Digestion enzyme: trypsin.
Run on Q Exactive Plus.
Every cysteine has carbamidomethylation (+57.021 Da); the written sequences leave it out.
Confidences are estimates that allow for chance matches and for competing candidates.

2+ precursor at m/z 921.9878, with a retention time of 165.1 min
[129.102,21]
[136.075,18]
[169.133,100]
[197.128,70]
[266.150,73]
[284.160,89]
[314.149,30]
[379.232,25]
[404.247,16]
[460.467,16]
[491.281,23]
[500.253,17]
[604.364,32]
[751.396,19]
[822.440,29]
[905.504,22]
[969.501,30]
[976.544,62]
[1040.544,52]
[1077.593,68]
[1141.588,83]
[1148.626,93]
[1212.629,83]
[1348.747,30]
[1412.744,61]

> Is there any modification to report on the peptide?
Yes. What should be reported: oxidation on M12.

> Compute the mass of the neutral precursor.
1841.961 Da. Working: subtract the proton mass 1.00728 from the m/z, then multiply by 2.

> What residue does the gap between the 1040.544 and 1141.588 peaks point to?
The interval measures 101.044 and matches threonine (T), residue mass 101.048.

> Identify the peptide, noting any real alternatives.
- FSPVSIATAFAM(ox)LSLGSK, firm, 99%

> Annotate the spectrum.
mz,ion
129.102,y_1-H2O
169.133,internal PV-CO
197.128,internal PV
266.150,internal SPV-H2O
284.160,internal SPV
314.149,b_3-H2O
404.247,y_4
491.281,y_5
500.253,b_5-H2O
604.364,y_6
751.396,y_7
822.440,y_8
905.504,y_9-CH4SO
969.501,y_9
976.544,y_10-CH4SO
1040.544,y_10
1077.593,y_11-CH4SO
1141.588,y_11
1148.626,y_12-CH4SO
1212.629,y_12
1348.747,y_14-CH4SO
1412.744,y_14